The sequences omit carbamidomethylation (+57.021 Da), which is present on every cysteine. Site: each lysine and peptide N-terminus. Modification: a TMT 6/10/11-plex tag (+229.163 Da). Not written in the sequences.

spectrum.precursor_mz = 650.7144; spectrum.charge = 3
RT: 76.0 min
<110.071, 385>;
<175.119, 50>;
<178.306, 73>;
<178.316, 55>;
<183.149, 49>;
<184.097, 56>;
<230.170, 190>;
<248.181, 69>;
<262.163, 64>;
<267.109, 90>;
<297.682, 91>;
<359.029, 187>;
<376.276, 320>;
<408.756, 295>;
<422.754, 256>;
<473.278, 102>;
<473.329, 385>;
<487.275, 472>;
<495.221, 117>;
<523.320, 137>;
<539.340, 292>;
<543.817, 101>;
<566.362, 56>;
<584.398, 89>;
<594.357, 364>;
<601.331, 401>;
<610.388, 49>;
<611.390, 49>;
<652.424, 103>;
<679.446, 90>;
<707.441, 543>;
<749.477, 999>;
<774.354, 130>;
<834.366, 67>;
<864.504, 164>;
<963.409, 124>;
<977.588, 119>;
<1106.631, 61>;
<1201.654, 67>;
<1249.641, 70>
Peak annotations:
- 110.071: H immonium
- 230.170: cleaved tag
- 262.163: b_3++
- 267.109: internal HE
- 297.682: b_4++
- 376.276: y_1+
- 422.754: b_6++
- 487.275: b_7++
- 495.221: internal HELD
- 523.320: b_3+
- 539.340: y_2+
- 543.817: b_8++
- 566.362: a_4+
- 594.357: b_4+
- 601.331: b_9++
- 652.424: y_3+
- 679.446: a_5+
- 707.441: b_5+
- 749.477: y_4+
- 864.504: y_5+
- 977.588: y_6+
- 1106.631: y_7+
- 1201.654: b_9+
Interpretation: VGHALHELDPLYK, probability 0.99
Mods: only the fixed ones
Mass error: +3.8 ppm
Explained intensity: 74%
Neutral mass: 1949.121 Da
Stretches of unproven order: V1-H3

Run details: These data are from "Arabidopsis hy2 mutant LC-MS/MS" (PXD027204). Organism: Arabidopsis thaliana. Sample conditions: strain: Col-4; material: seedlings; genotype: wild type; medium: half-strength Murashige and Skoog, 1% sucrose, agar; fraction: 5. Enzymatic digestion was performed using trypsin. Run on Orbitrap Fusion Lumos, fragmented with HCD.